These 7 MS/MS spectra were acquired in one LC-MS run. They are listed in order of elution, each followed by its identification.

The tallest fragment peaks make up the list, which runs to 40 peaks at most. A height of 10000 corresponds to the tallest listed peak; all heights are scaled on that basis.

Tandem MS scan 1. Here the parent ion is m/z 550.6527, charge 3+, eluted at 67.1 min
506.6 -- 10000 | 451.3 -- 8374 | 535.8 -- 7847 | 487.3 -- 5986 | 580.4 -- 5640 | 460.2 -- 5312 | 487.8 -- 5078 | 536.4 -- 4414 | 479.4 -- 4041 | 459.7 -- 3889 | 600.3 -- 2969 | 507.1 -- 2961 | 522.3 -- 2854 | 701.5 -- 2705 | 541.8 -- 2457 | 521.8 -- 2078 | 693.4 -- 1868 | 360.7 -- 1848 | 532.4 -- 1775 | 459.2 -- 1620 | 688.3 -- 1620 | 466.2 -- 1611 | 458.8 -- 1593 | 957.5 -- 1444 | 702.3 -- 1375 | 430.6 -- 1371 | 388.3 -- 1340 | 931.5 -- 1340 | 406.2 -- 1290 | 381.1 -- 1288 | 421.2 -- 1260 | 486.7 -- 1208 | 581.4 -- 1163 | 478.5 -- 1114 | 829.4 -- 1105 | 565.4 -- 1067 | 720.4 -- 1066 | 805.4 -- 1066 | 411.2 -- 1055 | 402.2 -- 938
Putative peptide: (+304.21)-M(+15.99)LTYQLEK(+304.21)
Assignment confidence: high, 99%
Competing matches: none in contention
Share of listed intensity explained: 34%
Protein match: Transcriptional regulator, MarR family (KY5_5522c, A0A291QFG2)
Residues whose order the peaks leave open: M1-L2, T3-Y4
Peak labels:
506.6 -- 10000 none | 451.3 -- 8374 y1 | 535.8 -- 7847 b6^2 | 487.3 -- 5986 none | 580.4 -- 5640 y2 | 460.2 -- 5312 none | 487.8 -- 5078 none | 536.4 -- 4414 none | 479.4 -- 4041 b5^2 | 459.7 -- 3889 none | 600.3 -- 2969 b7^2 or y7^2 | 507.1 -- 2961 none | 522.3 -- 2854 none | 701.5 -- 2705 none | 541.8 -- 2457 none | 521.8 -- 2078 none | 693.4 -- 1868 y3 | 360.7 -- 1848 none | 532.4 -- 1775 none | 459.2 -- 1620 none | 688.3 -- 1620 none | 466.2 -- 1611 none | 458.8 -- 1593 none | 957.5 -- 1444 b5 | 702.3 -- 1375 none | 430.6 -- 1371 none | 388.3 -- 1340 none | 931.5 -- 1340 none | 406.2 -- 1290 none | 381.1 -- 1288 none | 421.2 -- 1260 none | 486.7 -- 1208 none | 581.4 -- 1163 y2 M+1 | 478.5 -- 1114 none | 829.4 -- 1105 b4 | 565.4 -- 1067 b2 | 720.4 -- 1066 none | 805.4 -- 1066 none | 411.2 -- 1055 y4^2 | 402.2 -- 938 none

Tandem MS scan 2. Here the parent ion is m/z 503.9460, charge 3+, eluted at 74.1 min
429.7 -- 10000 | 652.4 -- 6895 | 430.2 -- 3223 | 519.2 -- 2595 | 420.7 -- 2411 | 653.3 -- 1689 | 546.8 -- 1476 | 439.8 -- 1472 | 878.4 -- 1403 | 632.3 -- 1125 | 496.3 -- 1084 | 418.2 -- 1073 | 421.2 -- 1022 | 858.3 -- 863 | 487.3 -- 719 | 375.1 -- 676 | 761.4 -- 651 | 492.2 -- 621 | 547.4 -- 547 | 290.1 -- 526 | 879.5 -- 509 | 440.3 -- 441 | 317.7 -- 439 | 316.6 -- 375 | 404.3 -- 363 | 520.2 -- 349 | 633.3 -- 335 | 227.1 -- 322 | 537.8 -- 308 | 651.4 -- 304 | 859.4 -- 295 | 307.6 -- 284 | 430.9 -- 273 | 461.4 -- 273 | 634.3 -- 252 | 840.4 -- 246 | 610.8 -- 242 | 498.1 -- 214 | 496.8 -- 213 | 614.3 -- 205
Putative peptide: (+304.21)-VTFPELTQDR
Assignment confidence: high, 99%
Competing matches: none in contention
Share of listed intensity explained: 79%
Protein match: Ribosome-recycling factor (frr, A0A291QH91)
Residues whose order the peaks leave open: T2-F3, D9-R10
Peak labels:
429.7 -- 10000 y7^2 | 652.4 -- 6895 b3 | 430.2 -- 3223 none | 519.2 -- 2595 y4 | 420.7 -- 2411 y7-H2O^2 | 653.3 -- 1689 b3 M+1 | 546.8 -- 1476 b7^2 | 439.8 -- 1472 b5^2 | 878.4 -- 1403 b5 | 632.3 -- 1125 y5 | 496.3 -- 1084 b6^2 | 418.2 -- 1073 y3 | 421.2 -- 1022 none | 858.3 -- 863 y7 | 487.3 -- 719 none | 375.1 -- 676 none | 761.4 -- 651 y6 | 492.2 -- 621 none | 547.4 -- 547 none | 290.1 -- 526 y2 | 879.5 -- 509 b5 M+1 | 440.3 -- 441 none | 317.7 -- 439 none | 316.6 -- 375 y5^2 | 404.3 -- 363 b1 | 520.2 -- 349 y4 M+1 | 633.3 -- 335 y5 M+1 | 227.1 -- 322 none | 537.8 -- 308 b7-H2O^2 | 651.4 -- 304 none | 859.4 -- 295 y7 M+1 | 307.6 -- 284 none | 430.9 -- 273 none | 461.4 -- 273 none | 634.3 -- 252 none | 840.4 -- 246 y7-H2O | 610.8 -- 242 b8^2 | 498.1 -- 214 none | 496.8 -- 213 none | 614.3 -- 205 y5-H2O

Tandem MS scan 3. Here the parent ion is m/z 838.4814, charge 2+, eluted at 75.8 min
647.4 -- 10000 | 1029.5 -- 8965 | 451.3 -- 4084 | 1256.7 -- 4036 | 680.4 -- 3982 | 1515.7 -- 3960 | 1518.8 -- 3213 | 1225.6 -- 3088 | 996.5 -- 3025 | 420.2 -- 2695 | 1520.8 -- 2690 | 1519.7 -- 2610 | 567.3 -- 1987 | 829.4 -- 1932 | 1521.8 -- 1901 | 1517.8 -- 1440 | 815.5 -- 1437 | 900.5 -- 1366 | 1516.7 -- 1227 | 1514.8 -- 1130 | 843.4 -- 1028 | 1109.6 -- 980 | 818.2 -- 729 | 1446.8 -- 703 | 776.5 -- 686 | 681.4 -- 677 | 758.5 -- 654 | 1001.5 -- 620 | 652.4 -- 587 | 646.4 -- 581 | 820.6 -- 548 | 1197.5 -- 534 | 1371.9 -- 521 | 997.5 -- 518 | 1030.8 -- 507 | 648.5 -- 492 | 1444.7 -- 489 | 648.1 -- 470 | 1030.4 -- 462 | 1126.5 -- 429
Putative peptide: (+304.21)-DFLYGEPVK(+304.21)
Assignment confidence: high, 99%
Competing matches: none in contention
Share of listed intensity explained: 69%
Protein match: UvrABC system protein A (KY5_0719c, A0A291Q2M3)
Residues whose order the peaks leave open: none
Peak labels:
647.4 -- 10000 y3 | 1029.5 -- 8965 b6 | 451.3 -- 4084 y1 | 1256.7 -- 4036 y8 | 680.4 -- 3982 b3 | 1515.7 -- 3960 none | 1518.8 -- 3213 none | 1225.6 -- 3088 b8 | 996.5 -- 3025 y6 | 420.2 -- 2695 b1 | 1520.8 -- 2690 none | 1519.7 -- 2610 none | 567.3 -- 1987 b2 | 829.4 -- 1932 precursor-H2O^2 | 1521.8 -- 1901 none | 1517.8 -- 1440 none | 815.5 -- 1437 y5-H2O or a4 | 900.5 -- 1366 b5 | 1516.7 -- 1227 none | 1514.8 -- 1130 none | 843.4 -- 1028 b4 | 1109.6 -- 980 y7 | 818.2 -- 729 none | 1446.8 -- 703 none | 776.5 -- 686 y4 | 681.4 -- 677 b3 M+1 | 758.5 -- 654 y4-H2O | 1001.5 -- 620 a6 | 652.4 -- 587 a3 | 646.4 -- 581 none | 820.6 -- 548 none | 1197.5 -- 534 none | 1371.9 -- 521 none | 997.5 -- 518 y6 M+1 | 1030.8 -- 507 none | 648.5 -- 492 none | 1444.7 -- 489 none | 648.1 -- 470 none | 1030.4 -- 462 b6 M+1 | 1126.5 -- 429 b7

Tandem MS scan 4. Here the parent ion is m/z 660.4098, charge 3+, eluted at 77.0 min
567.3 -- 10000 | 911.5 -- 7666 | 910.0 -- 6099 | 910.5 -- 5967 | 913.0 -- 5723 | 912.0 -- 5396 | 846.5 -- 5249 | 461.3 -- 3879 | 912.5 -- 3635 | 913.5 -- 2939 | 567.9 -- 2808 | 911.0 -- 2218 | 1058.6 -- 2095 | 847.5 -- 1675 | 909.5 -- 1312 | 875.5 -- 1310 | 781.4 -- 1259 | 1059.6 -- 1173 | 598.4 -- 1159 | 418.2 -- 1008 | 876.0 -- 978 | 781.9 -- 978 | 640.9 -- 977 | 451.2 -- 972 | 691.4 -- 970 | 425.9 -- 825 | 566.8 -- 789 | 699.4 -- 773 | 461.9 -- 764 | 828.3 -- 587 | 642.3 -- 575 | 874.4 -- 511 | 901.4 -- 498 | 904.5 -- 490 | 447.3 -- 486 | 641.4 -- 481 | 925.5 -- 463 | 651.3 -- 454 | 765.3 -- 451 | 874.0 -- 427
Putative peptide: (+304.21)-IK(+304.21)APDFTFK(+304.21)
Assignment confidence: high, 99%
Competing matches: none in contention
Share of listed intensity explained: 38%
Protein match: non-specific serine/threonine protein kinase (KY5_4129c, A0A291QCC8)
Residues whose order the peaks leave open: P4-D5
Peak labels:
567.3 -- 10000 b5^2 | 911.5 -- 7666 none | 910.0 -- 6099 none | 910.5 -- 5967 none | 913.0 -- 5723 none | 912.0 -- 5396 none | 846.5 -- 5249 y4 | 461.3 -- 3879 b3^2 | 912.5 -- 3635 none | 913.5 -- 2939 none | 567.9 -- 2808 none | 911.0 -- 2218 none | 1058.6 -- 2095 y6 | 847.5 -- 1675 y4 M+1 | 909.5 -- 1312 none | 875.5 -- 1310 none | 781.4 -- 1259 y8^2 | 1059.6 -- 1173 y6 M+1 | 598.4 -- 1159 y2 | 418.2 -- 1008 b1 | 876.0 -- 978 none | 781.9 -- 978 none | 640.9 -- 977 b6^2 | 451.2 -- 972 y1 | 691.4 -- 970 b7^2 | 425.9 -- 825 b2^2 | 566.8 -- 789 none | 699.4 -- 773 y3 | 461.9 -- 764 none | 828.3 -- 587 none | 642.3 -- 575 none | 874.4 -- 511 none | 901.4 -- 498 none | 904.5 -- 490 b3-NH3 | 447.3 -- 486 none | 641.4 -- 481 none | 925.5 -- 463 none | 651.3 -- 454 none | 765.3 -- 451 none | 874.0 -- 427 none

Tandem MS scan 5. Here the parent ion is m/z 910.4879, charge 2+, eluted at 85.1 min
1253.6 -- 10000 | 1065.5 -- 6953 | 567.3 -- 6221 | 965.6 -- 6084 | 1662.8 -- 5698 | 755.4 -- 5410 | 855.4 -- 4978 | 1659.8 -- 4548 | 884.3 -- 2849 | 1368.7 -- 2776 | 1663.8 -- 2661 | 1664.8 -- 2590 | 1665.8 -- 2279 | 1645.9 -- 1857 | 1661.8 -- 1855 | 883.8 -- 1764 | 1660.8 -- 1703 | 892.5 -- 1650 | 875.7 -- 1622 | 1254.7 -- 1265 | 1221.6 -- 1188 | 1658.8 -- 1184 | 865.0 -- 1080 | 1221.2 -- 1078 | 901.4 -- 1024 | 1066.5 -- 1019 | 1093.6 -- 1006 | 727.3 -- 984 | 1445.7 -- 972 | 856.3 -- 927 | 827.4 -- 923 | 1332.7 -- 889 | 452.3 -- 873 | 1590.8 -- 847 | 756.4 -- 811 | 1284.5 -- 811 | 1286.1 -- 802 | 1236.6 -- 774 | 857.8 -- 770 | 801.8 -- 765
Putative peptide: (+304.21)-FDC(+57.02)QPLPGLLAER
Assignment confidence: high, 99%
Competing matches: none in contention
Share of listed intensity explained: 60%
Protein match: Aminotransferase HpnO, required for aminobacteriohopanetriol (KY5_7142, A0A291QK13)
Residues whose order the peaks leave open: P5-L6, P7-L9, A11-E12
Peak labels:
1253.6 -- 10000 y11 | 1065.5 -- 6953 b6 | 567.3 -- 6221 b2 | 965.6 -- 6084 y9 | 1662.8 -- 5698 none | 755.4 -- 5410 y7 | 855.4 -- 4978 b4 | 1659.8 -- 4548 none | 884.3 -- 2849 none | 1368.7 -- 2776 y12 | 1663.8 -- 2661 none | 1664.8 -- 2590 none | 1665.8 -- 2279 none | 1645.9 -- 1857 b12 | 1661.8 -- 1855 none | 883.8 -- 1764 none | 1660.8 -- 1703 none | 892.5 -- 1650 none | 875.7 -- 1622 none | 1254.7 -- 1265 y11 M+1 | 1221.6 -- 1188 none | 1658.8 -- 1184 none | 865.0 -- 1080 none | 1221.2 -- 1078 none | 901.4 -- 1024 precursor-H2O^2 | 1066.5 -- 1019 b6 M+1 | 1093.6 -- 1006 y10 | 727.3 -- 984 b3 | 1445.7 -- 972 b10 | 856.3 -- 927 b4 M+1 | 827.4 -- 923 a4 | 1332.7 -- 889 b9 | 452.3 -- 873 b1 | 1590.8 -- 847 none | 756.4 -- 811 y7 M+1 | 1284.5 -- 811 none | 1286.1 -- 802 none | 1236.6 -- 774 y11-NH3 | 857.8 -- 770 none | 801.8 -- 765 none

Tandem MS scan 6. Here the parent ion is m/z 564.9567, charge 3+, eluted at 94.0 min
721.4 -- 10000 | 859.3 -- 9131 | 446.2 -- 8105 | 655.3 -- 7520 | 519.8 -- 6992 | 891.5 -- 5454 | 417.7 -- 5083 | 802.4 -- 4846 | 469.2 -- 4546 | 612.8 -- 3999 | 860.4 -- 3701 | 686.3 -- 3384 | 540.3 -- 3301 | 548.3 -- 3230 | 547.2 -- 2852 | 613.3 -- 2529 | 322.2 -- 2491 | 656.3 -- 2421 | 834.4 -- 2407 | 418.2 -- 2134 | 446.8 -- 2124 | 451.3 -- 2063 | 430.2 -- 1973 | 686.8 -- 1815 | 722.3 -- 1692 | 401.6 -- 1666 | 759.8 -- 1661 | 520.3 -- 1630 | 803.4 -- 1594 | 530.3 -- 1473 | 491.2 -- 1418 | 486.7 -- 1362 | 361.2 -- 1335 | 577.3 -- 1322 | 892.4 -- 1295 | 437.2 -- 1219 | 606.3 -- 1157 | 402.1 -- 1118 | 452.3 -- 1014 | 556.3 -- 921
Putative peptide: (+304.21)-ATEDLGFDAFFR
Assignment confidence: high, 99%
Competing matches: none in contention
Share of listed intensity explained: 77%
Residues whose order the peaks leave open: A1-E3
Peak labels:
721.4 -- 10000 b4 | 859.3 -- 9131 y7 | 446.2 -- 8105 b6^2 | 655.3 -- 7520 y5 | 519.8 -- 6992 b7^2 | 891.5 -- 5454 b6 | 417.7 -- 5083 none | 802.4 -- 4846 y6 | 469.2 -- 4546 y3 | 612.8 -- 3999 b9^2 | 860.4 -- 3701 y7 M+1 | 686.3 -- 3384 b10^2 | 540.3 -- 3301 y4 | 548.3 -- 3230 none | 547.2 -- 2852 none | 613.3 -- 2529 none | 322.2 -- 2491 y2 | 656.3 -- 2421 y5 M+1 | 834.4 -- 2407 b5 | 418.2 -- 2134 none | 446.8 -- 2124 none | 451.3 -- 2063 y3-H2O | 430.2 -- 1973 y7^2 | 686.8 -- 1815 none | 722.3 -- 1692 b4 M+1 | 401.6 -- 1666 y6^2 | 759.8 -- 1661 b11^2 | 520.3 -- 1630 none | 803.4 -- 1594 y6 M+1 | 530.3 -- 1473 none | 491.2 -- 1418 none | 486.7 -- 1362 y8^2 | 361.2 -- 1335 none | 577.3 -- 1322 b8^2 | 892.4 -- 1295 b6 M+1 | 437.2 -- 1219 b6-H2O^2 | 606.3 -- 1157 b3 | 402.1 -- 1118 none | 452.3 -- 1014 none | 556.3 -- 921 none

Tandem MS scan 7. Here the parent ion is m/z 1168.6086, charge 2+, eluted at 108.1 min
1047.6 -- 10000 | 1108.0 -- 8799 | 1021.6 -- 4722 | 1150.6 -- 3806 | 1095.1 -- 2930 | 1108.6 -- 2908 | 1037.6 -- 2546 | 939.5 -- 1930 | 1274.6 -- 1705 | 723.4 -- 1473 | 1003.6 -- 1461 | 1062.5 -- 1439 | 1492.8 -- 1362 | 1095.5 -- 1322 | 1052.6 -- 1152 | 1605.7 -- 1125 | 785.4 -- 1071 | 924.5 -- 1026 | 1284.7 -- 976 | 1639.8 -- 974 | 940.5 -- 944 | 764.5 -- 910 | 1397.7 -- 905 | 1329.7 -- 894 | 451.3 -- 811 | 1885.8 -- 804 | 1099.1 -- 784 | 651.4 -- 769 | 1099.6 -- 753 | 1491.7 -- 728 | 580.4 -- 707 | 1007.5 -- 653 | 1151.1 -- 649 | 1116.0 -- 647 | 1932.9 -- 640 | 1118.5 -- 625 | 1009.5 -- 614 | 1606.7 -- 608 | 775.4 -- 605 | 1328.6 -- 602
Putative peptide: (+304.21)-VVIDSEDGVDLDTIAEVSR
Assignment confidence: fairly high, 90%
Competing matches: none in contention
Share of listed intensity explained: 12%
Protein match: Ribosome maturation factor RimP (rimP, A0A291QH75)
Residues whose order the peaks leave open: V2-D4, S5-D7, G8-V9, L11-D12, T13-R19
Peak labels:
1047.6 -- 10000 none | 1108.0 -- 8799 none | 1021.6 -- 4722 none | 1150.6 -- 3806 none | 1095.1 -- 2930 none | 1108.6 -- 2908 none | 1037.6 -- 2546 none | 939.5 -- 1930 none | 1274.6 -- 1705 y12 | 723.4 -- 1473 none | 1003.6 -- 1461 y9 | 1062.5 -- 1439 b7 | 1492.8 -- 1362 none | 1095.5 -- 1322 none | 1052.6 -- 1152 none | 1605.7 -- 1125 y15 | 785.4 -- 1071 none | 924.5 -- 1026 none | 1284.7 -- 976 none | 1639.8 -- 974 none | 940.5 -- 944 none | 764.5 -- 910 none | 1397.7 -- 905 none | 1329.7 -- 894 none | 451.3 -- 811 none | 1885.8 -- 804 none | 1099.1 -- 784 none | 651.4 -- 769 none | 1099.6 -- 753 none | 1491.7 -- 728 none | 580.4 -- 707 none | 1007.5 -- 653 none | 1151.1 -- 649 none | 1116.0 -- 647 none | 1932.9 -- 640 y18 | 1118.5 -- 625 y10 | 1009.5 -- 614 none | 1606.7 -- 608 y15 M+1 | 775.4 -- 605 y7 | 1328.6 -- 602 none

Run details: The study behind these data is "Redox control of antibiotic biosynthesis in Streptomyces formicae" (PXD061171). The sample originates from Streptomyces formicae. Experimental condition: material: whole-cell biomass; medium: SFM agar; time: 5 days growth. Peptides were generated by digestion with trypsin. The peptide ions were fragmented by CID; the mass spectrometer was Orbitrap Eclipse. MS2 resolution: low (0.5 m/z tolerance).